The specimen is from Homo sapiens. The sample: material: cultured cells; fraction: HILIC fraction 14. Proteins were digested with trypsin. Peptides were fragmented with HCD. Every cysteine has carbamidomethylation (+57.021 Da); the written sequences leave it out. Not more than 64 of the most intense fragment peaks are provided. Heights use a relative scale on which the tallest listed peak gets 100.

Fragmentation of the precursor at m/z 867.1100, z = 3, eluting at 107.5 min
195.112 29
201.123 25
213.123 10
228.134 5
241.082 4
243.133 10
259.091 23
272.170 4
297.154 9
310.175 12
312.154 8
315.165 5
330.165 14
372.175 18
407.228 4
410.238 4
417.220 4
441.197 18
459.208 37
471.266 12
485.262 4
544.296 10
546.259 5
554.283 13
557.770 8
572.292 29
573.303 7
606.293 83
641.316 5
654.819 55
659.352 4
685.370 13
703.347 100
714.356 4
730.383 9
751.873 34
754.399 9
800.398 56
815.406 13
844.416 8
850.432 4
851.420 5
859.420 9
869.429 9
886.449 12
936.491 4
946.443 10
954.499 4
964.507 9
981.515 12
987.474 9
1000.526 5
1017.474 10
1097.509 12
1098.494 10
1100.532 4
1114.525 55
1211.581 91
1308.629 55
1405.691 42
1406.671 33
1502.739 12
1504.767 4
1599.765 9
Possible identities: {"SLEEILNSIPPPPPPAMTNEAGAPR at M+1": 0.90}
Molecular formula: C114H184N30O37S | Bonds covered: 17 of 24
Peaks accounted for: y2 = 272.170, y5 = 471.266, y7 = 714.356, y9 = 946.443, y10 = 1017.474, y11 = 1114.525, y11^2+ = 557.770, y12 = 1211.581, y12^2+ = 606.293, y13 = 1308.629, y13^2+ = 654.819, y14 = 1405.691, y14^2+ = 703.347, y15 = 1502.739, y15^2+ = 751.873, y16^2+ = 800.398, b2 = 201.123, b3 = 330.165, b4 = 459.208, b5 = 572.292, b6 = 685.370, b8 = 886.449, y11-NH3 = 1097.509, b3-H2O = 312.154, b4-H2O = 441.197, b5-H2O = 554.283, b8-NH3 = 869.429, b9-H2O = 981.515, a5 = 544.296, int. PP = 195.112, int. LN = 228.134, int. EE-H2O = 241.082, int. LE = 243.133, int. EE = 259.091, int. AGAP = 297.154, int. LNS = 315.165, int. LEE = 372.175, int. LEEI = 485.262